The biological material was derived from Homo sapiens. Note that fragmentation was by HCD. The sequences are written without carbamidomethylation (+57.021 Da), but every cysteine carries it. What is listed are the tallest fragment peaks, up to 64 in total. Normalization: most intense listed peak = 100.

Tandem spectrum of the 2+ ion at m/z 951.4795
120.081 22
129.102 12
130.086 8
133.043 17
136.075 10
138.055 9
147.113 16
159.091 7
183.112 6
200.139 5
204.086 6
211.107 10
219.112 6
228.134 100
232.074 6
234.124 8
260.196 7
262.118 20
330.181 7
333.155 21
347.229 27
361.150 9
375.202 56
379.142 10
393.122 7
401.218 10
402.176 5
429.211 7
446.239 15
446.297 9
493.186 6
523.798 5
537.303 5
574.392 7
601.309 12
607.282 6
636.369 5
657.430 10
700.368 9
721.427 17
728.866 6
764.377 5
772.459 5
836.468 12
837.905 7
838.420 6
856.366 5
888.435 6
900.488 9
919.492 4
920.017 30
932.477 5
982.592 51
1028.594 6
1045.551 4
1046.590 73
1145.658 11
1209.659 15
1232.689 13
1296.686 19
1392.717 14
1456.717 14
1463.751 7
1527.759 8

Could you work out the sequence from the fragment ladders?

Precursor m/z 951.4795 at 2+ works out to 1900.944 Da neutral mass.

y fragments, read from the C-terminus, starting with one water and one proton (19.018):
y1 147.113: +128.095 = K
y2 260.196: +113.083 = L/I
y3 347.229: +87.033 = S
y4 446.297: +99.068 = V
y5 574.392: +128.095 = K
y6 721.427: +147.035 = M(+15.99)
y ion 1046.590: +325.163 = a gap of unknown composition
y ion 1209.659: +163.069 = Y
y ion 1296.686: +87.027 = S
y ion 1456.717: +160.031 = C(+57.02)
y ion 1527.759: +71.042 = A
MH+ exceeds the last y ion by 374.19, corresponding to a gap of unknown composition

Stepping through the b ions from the N-terminus, beginning from a proton (1.007):
b2 228.134: +227.127 = tentatively A + R, or L/I + N, or Q + V, order unknown
b3 375.202: +147.068 = F
b4 446.239: +71.037 = A
b ion 856.366: +410.127 = a gap of unknown composition

Sequence with mass gaps: (227.127 Da)FACSY(325.163 Da)M[+15.9949]KVSLK. Any L could be I.

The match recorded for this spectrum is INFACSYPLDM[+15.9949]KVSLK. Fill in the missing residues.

227.127 Da is IN, whose residues add up to 227.127.
325.163 Da is PLD, whose residues add up to 325.164.
Calculated mass 1900.943 Da; observed 1900.944 Da.

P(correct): 0.99
Ions assigned: 120.081 [imm(F)]; 129.102 [y1-H2O]; 130.086 [y1-NH3]; 133.043 [imm(C(cam))]; 136.075 [imm(Y)]; 147.113 [y1]; 200.139 [a2]; 211.107 [b2-NH3]; 219.112 [int FA]; 228.134 [b2]; 232.074 [int AC]; 234.124 [int NF-CO]; 260.196 [y2]; 262.118 [int NF]; 333.155 [int NFA]; 347.229 [y3]; 375.202 [b3]; 379.142 [int FAC]; 429.211 [b4-NH3]; 446.239 [b4]; 446.297 [y4]; 493.186 [int NFAC]; 523.798 [y9^2]; 574.392 [y5]; 657.430 [y6-CH4SO]; 700.368 [int PLDM[+15.9949]KV]; 721.427 [y6]; 728.866 [y12^2]; 764.377 [y13^2]; 772.459 [y7-CH4SO]; 856.366 [b7]; 982.592 [y9-CH4SO]; 1046.590 [y9]; 1145.658 [y10-CH4SO]; 1209.659 [y10]; 1232.689 [y11-CH4SO]; 1296.686 [y11]; 1392.717 [y12-CH4SO]; 1456.717 [y12]; 1463.751 [y13-CH4SO]; 1527.759 [y13]